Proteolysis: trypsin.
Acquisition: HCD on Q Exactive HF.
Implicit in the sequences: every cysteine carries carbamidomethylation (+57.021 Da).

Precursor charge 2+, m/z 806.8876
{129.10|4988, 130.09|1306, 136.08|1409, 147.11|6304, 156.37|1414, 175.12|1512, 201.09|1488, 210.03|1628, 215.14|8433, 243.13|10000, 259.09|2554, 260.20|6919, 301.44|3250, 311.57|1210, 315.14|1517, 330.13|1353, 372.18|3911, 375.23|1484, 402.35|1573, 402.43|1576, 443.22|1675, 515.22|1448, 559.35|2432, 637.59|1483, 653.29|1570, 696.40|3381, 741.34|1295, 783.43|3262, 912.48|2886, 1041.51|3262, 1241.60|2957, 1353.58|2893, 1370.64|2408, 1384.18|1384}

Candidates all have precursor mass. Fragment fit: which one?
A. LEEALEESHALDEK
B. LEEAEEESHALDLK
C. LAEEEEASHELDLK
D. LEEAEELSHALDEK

Option B. Counting the matched b and y ions gives 6 for A, 14 for B, 7 for C and 8 for D.

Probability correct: 99%
Peak annotations:
mz,ion
243.13,b(2)+
215.14,a(2)+
260.20,y(2)+
147.11,y(1)+
129.10,y(1)-H2O+
372.18,b(3)+
696.40,y(6)+
783.43,y(7)+
1041.51,y(9)+
1241.60,y(11)+
1353.58,b(12)+
912.48,y(8)+
259.09,internal EE
559.35,y(5)+
1370.64,y(12)+
443.22,b(4)+
201.09,internal EA
375.23,y(3)+
330.13,internal EEA
130.09,y(1)-NH3+
741.34,y(13)-H2O++